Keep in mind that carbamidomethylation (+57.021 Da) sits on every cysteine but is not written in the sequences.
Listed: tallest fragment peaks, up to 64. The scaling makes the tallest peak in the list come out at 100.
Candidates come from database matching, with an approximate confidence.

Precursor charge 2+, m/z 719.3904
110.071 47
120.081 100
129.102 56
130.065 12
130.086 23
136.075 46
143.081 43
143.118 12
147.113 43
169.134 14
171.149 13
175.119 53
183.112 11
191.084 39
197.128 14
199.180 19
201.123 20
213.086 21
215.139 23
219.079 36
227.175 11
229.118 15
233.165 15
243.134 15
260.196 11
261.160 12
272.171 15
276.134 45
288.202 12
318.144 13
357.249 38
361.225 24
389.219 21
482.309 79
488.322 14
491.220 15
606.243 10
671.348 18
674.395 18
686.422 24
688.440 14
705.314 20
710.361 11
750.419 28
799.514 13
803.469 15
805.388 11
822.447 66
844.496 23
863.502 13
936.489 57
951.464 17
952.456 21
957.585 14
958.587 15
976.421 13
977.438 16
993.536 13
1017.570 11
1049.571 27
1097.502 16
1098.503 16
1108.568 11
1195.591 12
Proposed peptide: AGFLINPQDPIPR
Est. probability: 0.90
Intensity explained: 32%
Backbone bonds with an ion: 7 of 12
Protein: Nesprin-3 (Syne3, Q4FZC9)
Location: 775-787
Species: Mus musculus
Marked peaks:
imm F 120.081
y4 482.309
y7 822.447
y8 936.489
y1 175.119
b3 276.134
y9 1049.571
a4 361.225
b4 389.219
y2 272.171

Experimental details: Taxonomy: Mus musculus. Digested with trypsin. Acquisition details: instrument Orbitrap Exploris 480, fragmentation HCD.